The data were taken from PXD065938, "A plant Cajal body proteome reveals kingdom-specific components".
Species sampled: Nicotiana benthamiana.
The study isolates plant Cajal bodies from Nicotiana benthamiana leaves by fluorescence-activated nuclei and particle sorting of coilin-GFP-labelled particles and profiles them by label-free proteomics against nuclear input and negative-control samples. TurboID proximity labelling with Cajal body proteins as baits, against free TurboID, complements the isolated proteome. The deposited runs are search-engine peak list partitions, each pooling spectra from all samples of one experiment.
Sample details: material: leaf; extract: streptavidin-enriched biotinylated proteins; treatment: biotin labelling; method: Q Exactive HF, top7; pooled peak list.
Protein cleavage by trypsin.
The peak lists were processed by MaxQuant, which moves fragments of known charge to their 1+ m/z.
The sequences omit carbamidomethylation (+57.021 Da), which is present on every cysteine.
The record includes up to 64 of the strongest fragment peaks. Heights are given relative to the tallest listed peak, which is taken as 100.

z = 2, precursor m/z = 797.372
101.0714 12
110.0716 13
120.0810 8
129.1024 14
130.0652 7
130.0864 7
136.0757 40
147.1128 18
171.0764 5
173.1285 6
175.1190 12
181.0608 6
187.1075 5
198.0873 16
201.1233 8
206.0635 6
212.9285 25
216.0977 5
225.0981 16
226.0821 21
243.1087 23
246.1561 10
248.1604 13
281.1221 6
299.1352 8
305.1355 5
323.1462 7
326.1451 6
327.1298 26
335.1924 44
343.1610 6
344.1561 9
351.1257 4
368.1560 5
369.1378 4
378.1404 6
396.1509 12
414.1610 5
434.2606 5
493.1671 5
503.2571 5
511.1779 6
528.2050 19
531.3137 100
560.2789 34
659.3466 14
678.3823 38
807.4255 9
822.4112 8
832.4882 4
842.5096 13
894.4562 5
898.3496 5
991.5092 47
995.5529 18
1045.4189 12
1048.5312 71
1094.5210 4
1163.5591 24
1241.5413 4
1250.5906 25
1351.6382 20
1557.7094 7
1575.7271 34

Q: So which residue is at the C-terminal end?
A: Lysine [K].

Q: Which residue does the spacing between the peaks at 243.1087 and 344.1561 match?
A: The match is threonine (T): gap 101.0474, residue mass 101.0477.

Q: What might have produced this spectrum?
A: QNTSDGPSEFPVSTK
Assignment confidence: 99%
Other candidates: none close

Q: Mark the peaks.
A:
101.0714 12 a1+
110.0716 13 ?
120.0810 8 immonium F
129.1024 14 y1-H2O+
130.0652 7 ?
130.0864 7 y1-NH3+
136.0757 40 ?
147.1128 18 y1+
171.0764 5 ?
173.1285 6 ?
175.1190 12 ?
181.0608 6 ?
187.1075 5 int VS
198.0873 16 int NT-H2O
201.1233 8 ?
206.0635 6 ?
212.9285 25 ?
216.0977 5 int NT
225.0981 16 b2-H2O+
226.0821 21 b2-NH3+
243.1087 23 b2+
246.1561 10 ?
248.1604 13 y2+
281.1221 6 ?
299.1352 8 ?
305.1355 5 ?
323.1462 7 ?
326.1451 6 b3-H2O+
327.1298 26 b3-NH3+
335.1924 44 y3+
343.1610 6 ?
344.1561 9 b3+
351.1257 4 ?
368.1560 5 ?
369.1378 4 ?
378.1404 6 ?
396.1509 12 ?
414.1610 5 b4-NH3+
434.2606 5 y4+
493.1671 5 ?
503.2571 5 ?
511.1779 6 ?
528.2050 19 b5-H2O+
531.3137 100 y5+
560.2789 34 ?
659.3466 14 ?
678.3823 38 y6+
807.4255 9 y7+
822.4112 8 ?
832.4882 4 ?
842.5096 13 ?
894.4562 5 y8+
898.3496 5 b9-H2O+
991.5092 47 y9+
995.5529 18 ?
1045.4189 12 b10-H2O+
1048.5312 71 y10+
1094.5210 4 ?
1163.5591 24 y11+
1241.5413 4 b12-H2O+
1250.5906 25 y12+
1351.6382 20 y13+
1557.7094 7 ?
1575.7271 34 ?

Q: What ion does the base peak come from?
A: The annotation at m/z 531.3137 is y5+, which stands for the last 5 residues (PVSTK), charge 1+.

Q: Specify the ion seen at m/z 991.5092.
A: You are looking at y9+ at m/z 991.5092, which corresponds to the last 9 residues (PSEFPVSTK), charge 1+.

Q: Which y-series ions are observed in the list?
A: y1, y2, y3, y4, y5, y6, y7, y8, y9, y10, y11, y12 and y13.

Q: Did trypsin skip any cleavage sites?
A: No, none.